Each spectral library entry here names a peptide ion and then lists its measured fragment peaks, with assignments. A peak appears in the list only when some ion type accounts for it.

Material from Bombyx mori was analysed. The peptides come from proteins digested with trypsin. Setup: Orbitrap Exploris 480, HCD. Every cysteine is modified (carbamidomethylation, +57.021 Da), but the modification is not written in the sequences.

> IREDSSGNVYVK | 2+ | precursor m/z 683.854
(147.114 686)[y1] (228.173 64)[y2-18] (235.145 104)[internal VY-28] (246.183 470)[y2] (253.167 90)[b2-17]
(263.141 46)[internal VY] (270.194 38)[b2] (286.152 40)[internal RE] (409.247 233)[y3] (430.202 201)[b8^2+]
(479.736 146)[b9^2+] (514.266 129)[b4] (584.273 35)[b5-17] (601.296 39)[b5] (602.291 143)[b11-17^2+]
(675.342 76)[p-17^2+] (745.354 104)[b7] (842.375 37)[b8-17] (853.450 54)[y8] (859.395 857)[b8]
(930.470 421)[a9] (958.466 999)[b9] (1097.522 66)[y10] (1121.530 806)[b10] (1192.606 251)[a11]
(1220.607 277)[b11]
Est. probability: 99%

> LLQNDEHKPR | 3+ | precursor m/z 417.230
(158.093 153)[y1-17] (175.120 999)[y1] (199.182 432)[a2] (269.169 120)[y4^2+] (272.173 477)[y2]
(448.227 100)[y7^2+] (503.743 371)[y8-17^2+] (537.333 153)[y4] (568.799 112)[y9^2+] (666.372 109)[y5]
(781.401 109)[y6] (895.443 185)[y7]
Est. probability: 99%

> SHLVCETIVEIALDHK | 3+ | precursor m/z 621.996
(225.100 546)[b2] (266.162 233)[y2-18] (284.173 999)[y2] (338.184 441)[b3] (399.201 182)[y3]
(405.184 142)[b7-18^2+] (437.260 284)[b4] (512.287 164)[y4] (569.292 167)[a5] (583.326 467)[y5]
(597.290 218)[b5] (696.410 414)[y6] (726.327 246)[b6] (807.444 171)[y7-18] (809.368 635)[b7-18]
(825.451 555)[y7] (827.374 507)[b7] (922.457 278)[b8-18] (924.520 554)[y8] (940.464 271)[b8]
Est. probability: 99%

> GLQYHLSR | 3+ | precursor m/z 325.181
(110.072 529)[imm H] (112.088 44)[imm R-17] (136.077 402)[imm Y] (143.119 999)[a2] (158.094 80)[y1-17]
(171.114 66)[b2] (175.120 283)[y1] (223.158 55)[internal HL-28] (245.126 50)[y2-17] (251.152 65)[internal HL]
(256.652 360)[y4^2+] (262.153 296)[y2] (338.183 63)[y5^2+] (357.227 37)[y3-18] (375.238 504)[y3]
(393.209 138)[y6-18^2+] (393.703 221)[y6-17^2+] (495.275 26)[y4-17] (512.298 358)[y4] (675.362 77)[y5]
Est. probability: 99%